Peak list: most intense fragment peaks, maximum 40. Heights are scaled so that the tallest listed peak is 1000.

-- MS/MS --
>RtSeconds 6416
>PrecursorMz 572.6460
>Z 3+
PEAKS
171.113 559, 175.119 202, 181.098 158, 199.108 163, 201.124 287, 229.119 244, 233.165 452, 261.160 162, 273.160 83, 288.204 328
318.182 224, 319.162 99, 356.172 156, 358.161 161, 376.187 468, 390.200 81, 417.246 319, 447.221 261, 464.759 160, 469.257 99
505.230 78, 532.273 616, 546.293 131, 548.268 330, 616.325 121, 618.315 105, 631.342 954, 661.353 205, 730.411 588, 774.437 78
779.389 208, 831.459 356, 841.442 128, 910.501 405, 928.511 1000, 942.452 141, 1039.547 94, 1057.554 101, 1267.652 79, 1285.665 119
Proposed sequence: AVFIDLEPTVVDEIR [0.99]
Modified residues: none
Chemical formula: C78H126N18O25
Monoisotopic mass: 1714.9142 Da
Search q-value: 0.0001
Protein match: Tubulin, alpha 4 like isoform X1 (tuba4l, A0AC58H0C5)
Location: 71-85
Order taken from the database: A1-V2
Fragment ions: {"y8": 928.511, "y5": 631.342, "y4": 532.273, "y6": 730.411, "b2": 171.113, "internal FID": 376.187, "internal FI-CO": 233.165, "y8-H2O": 910.501, "y7": 831.459, "y2": 288.204, "y3": 417.246, "internal TV": 201.124, "internal ID": 229.119, "b3": 318.182, "y1": 175.119, "internal PT": 199.108, "internal FI": 261.160, "internal DLE": 358.161, "y8(2+)": 464.759, "internal PT-H2O": 181.098, "b5": 546.293, "y11": 1285.665, "y9": 1057.554, "y9-H2O": 1039.547, "y11-H2O": 1267.652}
Probable co-eluting peptide: AFHIFYYLLTGAGDK, charge 3, m/z 572.63; its peaks: y3 319.162, b3 356.172, y4 390.200, y5 447.221, b4 469.257, y6 548.268, b5 616.325, y7 661.353, y8 774.437, b6 779.389, b7 942.452

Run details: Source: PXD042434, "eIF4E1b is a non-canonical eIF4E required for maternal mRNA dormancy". This one is from Danio rerio. Proteolysis was carried out with trypsin. Fragmentation mode: HCD.